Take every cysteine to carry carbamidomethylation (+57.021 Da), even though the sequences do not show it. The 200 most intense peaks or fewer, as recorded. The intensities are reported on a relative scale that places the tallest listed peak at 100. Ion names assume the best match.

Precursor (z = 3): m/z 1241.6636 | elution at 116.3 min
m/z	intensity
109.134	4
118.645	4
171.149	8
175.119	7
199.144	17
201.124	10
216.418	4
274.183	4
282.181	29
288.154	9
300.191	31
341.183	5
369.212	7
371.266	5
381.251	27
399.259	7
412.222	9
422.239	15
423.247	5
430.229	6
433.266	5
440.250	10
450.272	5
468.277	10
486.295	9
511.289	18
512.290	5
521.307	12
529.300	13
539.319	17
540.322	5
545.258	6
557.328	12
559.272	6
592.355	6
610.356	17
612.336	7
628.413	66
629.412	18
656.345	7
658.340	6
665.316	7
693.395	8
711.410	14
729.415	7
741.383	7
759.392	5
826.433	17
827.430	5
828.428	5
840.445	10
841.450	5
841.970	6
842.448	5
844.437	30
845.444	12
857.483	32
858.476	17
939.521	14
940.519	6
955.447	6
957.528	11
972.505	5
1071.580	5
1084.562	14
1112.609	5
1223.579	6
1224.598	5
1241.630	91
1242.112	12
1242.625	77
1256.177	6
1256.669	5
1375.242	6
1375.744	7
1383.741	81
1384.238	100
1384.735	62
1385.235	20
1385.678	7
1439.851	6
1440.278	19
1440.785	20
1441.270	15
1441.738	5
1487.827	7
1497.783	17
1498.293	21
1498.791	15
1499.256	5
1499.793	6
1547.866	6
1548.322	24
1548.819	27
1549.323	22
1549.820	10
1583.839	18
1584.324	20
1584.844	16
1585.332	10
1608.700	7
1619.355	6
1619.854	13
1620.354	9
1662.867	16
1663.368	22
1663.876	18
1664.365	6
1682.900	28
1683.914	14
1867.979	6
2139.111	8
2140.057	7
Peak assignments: y1 175.119; y2 274.183; y6 628.413; y9 857.483; y10 972.505; y11 1071.580; y18 1682.900; y18(2+) 841.970; y24(2+) 1112.609; y27(2+) 1256.177; y30(2+) 1383.741; y31(2+) 1440.278; y32(2+) 1497.783; y34(2+) 1583.839; y35(2+) 1619.355; y36(2+) 1662.867; b2 199.144; b3 300.191; b4 399.259; b5 486.295; b6 557.328; b8 729.415; b9 844.437; b10 957.528; b34(2+) 1548.322; y9-NH3 840.445; y14-NH3(2+) 656.345; y30-NH3(2+) 1375.242; b3-H2O 282.181; b4-H2O 381.251; b5-H2O 468.277; b6-H2O 539.319; b7-H2O 610.356; b8-H2O 711.410; b9-H2O 826.433; b10-H2O 939.521; a2 171.149; a4 371.266; VT internal 201.124; TVS internal 288.154; LPGT internal 369.212; b6-H2O+i 540.322; y6+i 629.412; b9-H2O+i 827.430; b9-H2O+2i 828.428; y9-NH3+i 841.450; y9-NH3+2i 842.448; b9+i 845.444; b10-H2O+i 940.519; y27(2+)+i 1256.669; y30-NH3(2+)+i 1375.744; y30(2+)+i 1384.238; y30(2+)+2i 1384.735; y30(2+)+3i 1385.235; y31(2+)+i 1440.785; y32(2+)+i 1498.293; y32(2+)+2i 1498.791; b34(2+)+i 1548.819; b34(2+)+2i 1549.323; b34(2+)+3i 1549.820; y35(2+)+i 1619.854; y35(2+)+2i 1620.354; y36(2+)+i 1663.368; y36(2+)+2i 1663.876; y36(2+)+3i 1664.365; y18+i 1683.914
Matches: {"VVTVSAATDLPGTGTEITAAGKPVGTLGSVDGGN[Deamidated]GLAIVR": "85%", "none of these": "15%"}
Modifications: deamidation on N34 | Elemental formula: C160H272N44O57 | Calculated mass: 3721.9738 Da | Explained intensity: 68% | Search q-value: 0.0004 | Neutral mass: 3721.969 Da | Residues the ladder does not order: A7-T8, P11-T13, G14-E16, I17-K22, P23-S29, G32-N34, G35-I38

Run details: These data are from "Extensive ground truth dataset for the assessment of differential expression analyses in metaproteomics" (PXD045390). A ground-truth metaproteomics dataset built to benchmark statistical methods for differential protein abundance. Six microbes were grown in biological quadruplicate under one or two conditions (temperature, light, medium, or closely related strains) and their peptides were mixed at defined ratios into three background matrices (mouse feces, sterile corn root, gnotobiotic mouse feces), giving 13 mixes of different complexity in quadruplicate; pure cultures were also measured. enzyme=trypsin. Spectra from Orbitrap Exploris 480, fragmentation method HCD.